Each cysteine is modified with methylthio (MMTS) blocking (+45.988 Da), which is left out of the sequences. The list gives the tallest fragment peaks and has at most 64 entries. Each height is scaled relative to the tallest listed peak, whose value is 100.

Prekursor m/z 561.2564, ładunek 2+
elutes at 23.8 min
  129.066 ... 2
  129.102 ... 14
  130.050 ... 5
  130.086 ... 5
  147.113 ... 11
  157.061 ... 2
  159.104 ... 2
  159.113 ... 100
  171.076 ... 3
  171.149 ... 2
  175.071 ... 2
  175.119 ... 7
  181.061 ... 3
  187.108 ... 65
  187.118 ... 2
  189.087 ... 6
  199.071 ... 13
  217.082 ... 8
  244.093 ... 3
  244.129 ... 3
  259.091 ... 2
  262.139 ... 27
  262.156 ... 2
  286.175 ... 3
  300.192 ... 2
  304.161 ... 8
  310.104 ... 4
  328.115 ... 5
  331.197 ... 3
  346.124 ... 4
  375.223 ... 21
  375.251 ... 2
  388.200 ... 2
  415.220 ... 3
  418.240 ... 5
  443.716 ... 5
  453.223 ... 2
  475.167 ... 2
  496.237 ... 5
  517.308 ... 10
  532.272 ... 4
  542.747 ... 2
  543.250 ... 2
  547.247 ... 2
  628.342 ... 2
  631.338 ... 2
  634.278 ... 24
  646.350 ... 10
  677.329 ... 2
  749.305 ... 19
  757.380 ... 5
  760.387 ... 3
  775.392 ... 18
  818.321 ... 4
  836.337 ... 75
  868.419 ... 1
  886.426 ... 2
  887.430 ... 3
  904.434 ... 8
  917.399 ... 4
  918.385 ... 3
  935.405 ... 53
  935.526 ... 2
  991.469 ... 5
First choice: SVVSDSNEER - high
Modified residues: none; Molecular formula: C43H72N14O21; Calculated monoisotopic mass: 1120.4996 Da; Cleavages seen: 7 of 9; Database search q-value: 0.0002; Residues whose order the peaks leave open: S1-V2, N7-E8
Fragment matches:
a2: 159.11
y1: 175.12
b2: 187.11
NE internal: 244.09
EE internal: 259.09
b3: 286.18
y2: 304.16
y4: 547.25
y5: 634.28
y6: 749.31
y7-H2O: 818.32
y7: 836.34
y8-H2O: 917.40
y8-NH3: 918.39
y8: 935.41

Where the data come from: The biological source of the sample is Marchantia polymorpha. Protease used: trypsin. Measured on Orbitrap Exploris 480 (HCD).